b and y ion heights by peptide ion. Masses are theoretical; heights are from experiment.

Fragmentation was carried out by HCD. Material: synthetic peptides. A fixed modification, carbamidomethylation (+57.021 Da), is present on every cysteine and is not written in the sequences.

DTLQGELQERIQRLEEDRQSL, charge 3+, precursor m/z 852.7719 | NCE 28
217.082,33 <b2>
503.294,100 <y4>
771.921,33 <y12++>
969.998,33 <b16++>
1027.511,100 <b17++>
1105.562,67 <b18++>

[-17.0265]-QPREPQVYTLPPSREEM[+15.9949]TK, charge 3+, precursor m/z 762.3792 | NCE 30
147.113,14 <y1>
248.160,7 <y2>
360.177,18 <b6++>
365.193,2 <b3>
395.196,2 <y3>
409.711,29 <b7++>
491.243,15 <b8++>
494.236,11 <b4>
497.237,4 <y8++>
524.238,5 <y4>
541.767,32 <b9++>
545.763,85 <y9++>
591.289,3 <b5>
602.306,8 <y10++>
652.829,3 <y11++>
719.347,60 <b6>
734.361,8 <y12++>
783.895,3 <y13++>
818.416,69 <b7>
881.450,3 <b15++>
896.451,5 <y15++>
945.971,7 <b16++>
981.479,13 <b8>
993.467,22 <y8>
1019.489,4 <b17++>
1070.012,2 <b18++>
1082.526,36 <b9>
1090.520,100 <y9>
1195.611,33 <b10>
1203.604,6 <y10>
1304.651,8 <y11>

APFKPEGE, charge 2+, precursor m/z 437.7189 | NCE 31
148.060,13 <y1>
169.097,12 <b2>
205.082,11 <y2>
316.166,1 <b3>
334.124,2 <y3>
402.200,100 <y7++>
431.177,89 <y4>
559.272,29 <y5>
670.356,3 <b6>
706.341,50 <y6>
727.377,2 <b7>
803.393,12 <y7>